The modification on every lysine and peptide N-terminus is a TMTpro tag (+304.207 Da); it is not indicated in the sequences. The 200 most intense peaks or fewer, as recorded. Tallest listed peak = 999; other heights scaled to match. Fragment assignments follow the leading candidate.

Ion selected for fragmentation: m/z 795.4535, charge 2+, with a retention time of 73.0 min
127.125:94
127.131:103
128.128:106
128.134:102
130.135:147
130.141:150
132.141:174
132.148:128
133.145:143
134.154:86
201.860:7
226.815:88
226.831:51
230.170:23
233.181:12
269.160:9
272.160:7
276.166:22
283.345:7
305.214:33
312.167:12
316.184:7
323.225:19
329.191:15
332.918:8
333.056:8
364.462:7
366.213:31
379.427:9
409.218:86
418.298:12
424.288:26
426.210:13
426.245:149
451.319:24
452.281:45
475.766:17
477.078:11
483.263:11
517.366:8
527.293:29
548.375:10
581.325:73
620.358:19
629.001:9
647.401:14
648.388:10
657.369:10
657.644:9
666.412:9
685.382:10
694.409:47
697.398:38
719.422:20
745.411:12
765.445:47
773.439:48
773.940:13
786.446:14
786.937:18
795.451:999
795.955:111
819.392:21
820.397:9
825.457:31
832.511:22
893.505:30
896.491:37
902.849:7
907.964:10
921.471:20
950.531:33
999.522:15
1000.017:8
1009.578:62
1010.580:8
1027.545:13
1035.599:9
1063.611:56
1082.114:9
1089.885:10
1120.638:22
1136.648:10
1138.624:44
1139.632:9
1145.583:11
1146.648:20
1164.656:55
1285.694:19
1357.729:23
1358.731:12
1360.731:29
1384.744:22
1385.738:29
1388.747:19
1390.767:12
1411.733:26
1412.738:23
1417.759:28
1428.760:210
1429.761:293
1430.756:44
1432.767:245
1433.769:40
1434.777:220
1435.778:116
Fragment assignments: 795.451 [precursor++], 132.141 [tag reporter], 130.141 [tag reporter], 426.245 [y4], 130.135 [tag reporter], 133.145 [tag reporter], 132.148 [tag reporter], 795.955 [precursor++ isotope], 128.128 [tag reporter], 127.131 [tag reporter], 128.134 [tag reporter], 127.125 [tag reporter], 134.154 [tag reporter], 409.218 [y4-NH3], 581.325 [b2], 1009.578 [y10], 1063.611 [b7], 1164.656 [b8], 694.409 [b3], 765.445 [b4], 452.281 [b1], 1138.624 [y11], 697.398 [y7], 896.491 [y9], 950.531 [b6], 305.214 [tag ion], 825.457 [y8], 893.505 [b5], 527.293 [y5], 424.288 [a1], 1146.648 [b8-H2O], 786.937 [precursor-NH3++], 329.191 [y3], 786.446 [precursor-H2O++], 312.167 [y3-NH3], 1139.632 [y11 isotope], 666.412 [a3], 1010.580 [y10 isotope], 272.160 [internal-GLT]
Leading candidate: FELAQGLTPPGR (firm)
Mods: only the fixed ones
Molecular formula: C66[13C]7H117N17[15N]2O20
Calculated monoisotopic mass: 1588.8898 Da
Precursor mass error: +1.7 ppm
Intensity explained: 61%
Taxon: Bdellovibrio bacteriovorus
Precursor neutral mass: 1588.892 Da
Order not shown by the fragments: P10-R12

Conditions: Digestion protease: trypsin. Recorded on Orbitrap Fusion Lumos.